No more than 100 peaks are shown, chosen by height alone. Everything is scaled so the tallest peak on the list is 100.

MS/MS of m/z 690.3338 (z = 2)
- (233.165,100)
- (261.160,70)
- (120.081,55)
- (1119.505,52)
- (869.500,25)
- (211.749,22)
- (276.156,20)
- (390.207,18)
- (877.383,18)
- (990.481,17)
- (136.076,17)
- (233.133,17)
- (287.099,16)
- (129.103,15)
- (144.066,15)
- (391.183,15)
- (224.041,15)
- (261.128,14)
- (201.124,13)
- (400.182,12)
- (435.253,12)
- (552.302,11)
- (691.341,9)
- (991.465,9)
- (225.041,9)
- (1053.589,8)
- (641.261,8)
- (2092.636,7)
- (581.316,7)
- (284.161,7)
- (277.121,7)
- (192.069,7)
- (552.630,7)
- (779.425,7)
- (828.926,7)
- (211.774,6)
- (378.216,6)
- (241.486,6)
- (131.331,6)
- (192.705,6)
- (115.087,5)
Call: LFEIDEELN(+0.98)EK (prob. 0.99)
Mods: deamidation on N9
Mass error: +1.9 ppm
Cleavages seen: 5 of 10
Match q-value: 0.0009
Protein: Polyribonucleotide nucleotidyltransferase (pnp, P50849)
Taxon: Bacillus subtilis
Neutral mass: 1378.653 Da
Order taken from the database: L1-F2, D5-L8, E10-K11
Identified fragments: 276.156: y2 | 391.183: y3 | 877.383: y7 | 990.481: y8 | 1119.505: y9 | 261.160: b2 | 390.207: b3 | 129.103: y1-H2O | 233.165: a2 | 277.121: internal-FE | 120.081: Imm-F

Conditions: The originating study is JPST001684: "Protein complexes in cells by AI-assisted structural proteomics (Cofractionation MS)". The sample material stems from Bacillus subtilis subsp. subtilis str. 168. Recorded for this sample: strain: 168. Digest: trypsin. Mass spectrometer used: Q Exactive.